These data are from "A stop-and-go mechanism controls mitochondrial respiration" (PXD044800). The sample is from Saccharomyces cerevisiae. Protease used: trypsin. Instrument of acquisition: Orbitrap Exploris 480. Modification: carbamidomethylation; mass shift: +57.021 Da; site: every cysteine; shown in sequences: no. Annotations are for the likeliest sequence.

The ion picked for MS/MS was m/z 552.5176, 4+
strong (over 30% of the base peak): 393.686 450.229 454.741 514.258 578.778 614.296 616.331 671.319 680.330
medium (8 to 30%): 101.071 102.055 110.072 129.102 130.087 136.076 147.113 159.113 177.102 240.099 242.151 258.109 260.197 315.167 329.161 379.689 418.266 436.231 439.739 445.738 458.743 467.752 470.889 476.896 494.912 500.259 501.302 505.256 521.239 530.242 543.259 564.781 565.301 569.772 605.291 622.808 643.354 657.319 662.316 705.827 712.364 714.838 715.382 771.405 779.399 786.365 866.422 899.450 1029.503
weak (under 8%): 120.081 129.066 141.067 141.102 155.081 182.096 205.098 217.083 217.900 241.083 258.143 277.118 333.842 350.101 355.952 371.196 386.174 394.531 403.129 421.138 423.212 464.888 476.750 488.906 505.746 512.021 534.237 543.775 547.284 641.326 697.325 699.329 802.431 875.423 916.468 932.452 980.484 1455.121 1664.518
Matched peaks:
imm(Q): 101.071
imm(E): 102.055
imm(H): 110.072
y1-H2O: 129.102
y1-NH3: 130.087
y1: 147.113
internal-QE-H2O: 240.099
internal-IQ: 242.151
internal-QE: 258.109
y2: 260.197
b5++: 329.161
internal-DM[Oxidation]S: 350.101
internal-EIQ: 371.196
b6++: 393.686
y4: 418.266
internal-DM[Oxidation]SA: 421.138
b3: 423.212
b7++: 450.229
b12+++: 476.896
y5-CH4SO: 501.302
b8-H2O++: 505.256
b8-NH3++: 505.746
b8++: 514.258
y5-H2O: 547.284
y5: 565.301
b9-H2O++: 569.772
b9++: 578.778
b10-H2O++: 605.291
b10++: 614.296
y6-CH4SO: 616.331
b5: 657.319
y6-H2O: 662.316
b11++: 671.319
y6: 680.330
b12-H2O++: 705.827
b12++: 714.838
y7: 779.399
b6: 786.365
y8-CH4SO: 802.431
y8: 866.422
b7: 899.450
y9: 980.484
Proposed peptide: [Formyl]-HRTPHEIQEANSVDM[Oxidation]SALK
Posterior probability: 0.75
Alternatives: HRT[Formyl]PHEIQEANSVDM[Oxidation]SALK (0.10)
The fragments leave the site open.
Observed mass: 2206.041 Da